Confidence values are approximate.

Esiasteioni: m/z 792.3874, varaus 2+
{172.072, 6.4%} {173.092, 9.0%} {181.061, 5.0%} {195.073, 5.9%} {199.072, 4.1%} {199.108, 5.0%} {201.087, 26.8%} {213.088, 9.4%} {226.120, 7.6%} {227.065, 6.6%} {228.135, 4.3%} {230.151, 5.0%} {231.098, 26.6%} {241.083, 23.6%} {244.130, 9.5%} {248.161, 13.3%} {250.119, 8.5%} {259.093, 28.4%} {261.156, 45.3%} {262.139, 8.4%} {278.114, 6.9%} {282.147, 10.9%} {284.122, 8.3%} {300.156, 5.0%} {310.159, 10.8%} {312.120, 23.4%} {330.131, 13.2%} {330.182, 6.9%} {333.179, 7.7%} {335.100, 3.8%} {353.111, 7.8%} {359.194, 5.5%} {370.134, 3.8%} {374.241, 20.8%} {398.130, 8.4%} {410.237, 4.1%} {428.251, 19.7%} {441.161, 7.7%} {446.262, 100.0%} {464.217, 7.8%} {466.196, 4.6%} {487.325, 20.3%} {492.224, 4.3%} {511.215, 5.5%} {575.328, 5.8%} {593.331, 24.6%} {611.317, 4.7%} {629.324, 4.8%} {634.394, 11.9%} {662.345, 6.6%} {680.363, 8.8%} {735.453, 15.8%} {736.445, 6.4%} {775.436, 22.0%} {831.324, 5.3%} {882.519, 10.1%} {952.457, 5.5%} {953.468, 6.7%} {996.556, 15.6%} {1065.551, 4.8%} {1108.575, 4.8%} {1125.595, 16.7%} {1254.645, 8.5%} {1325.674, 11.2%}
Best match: EEAEENFTFLINK
Conf.: confident, 99%
Elemental formula: C71H106N16O25; Bond coverage: 9 of 12; Measured neutral mass: 1582.760 Da; Residues the ladder does not order: F7-T8, N12-K13
Explained peaks: [(261.156, "y2"), (374.241, "y3"), (487.325, "y4"), (634.394, "y5"), (882.519, "y7"), (996.556, "y8"), (1125.595, "y9"), (1254.645, "y10"), (1325.674, "y11"), (259.093, "b2"), (330.131, "b3"), (244.130, "y2-NH3"), (1108.575, "y9-NH3"), (241.083, "b2-H2O"), (312.120, "b3-H2O"), (441.161, "b4-H2O"), (831.324, "b7-H2O"), (231.098, "a2"), (173.092, "internal EA-CO"), (201.087, "internal EA"), (228.135, "internal IN")]

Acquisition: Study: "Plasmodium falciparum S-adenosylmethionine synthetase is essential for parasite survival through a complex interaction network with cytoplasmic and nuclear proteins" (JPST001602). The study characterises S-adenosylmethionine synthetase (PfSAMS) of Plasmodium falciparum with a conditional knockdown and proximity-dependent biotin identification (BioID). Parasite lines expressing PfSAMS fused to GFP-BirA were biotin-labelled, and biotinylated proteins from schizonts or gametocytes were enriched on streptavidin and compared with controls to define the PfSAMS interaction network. Sample details: organism: Plasmodium falciparum; strain: NF54; extract: streptavidin pull-down of biotinylated proteins; method: nanoLC-MS/MS Orbitrap Exploris 480 DDA positive mode. The peptides result from digestion with trypsin. Ions fragmented via HCD.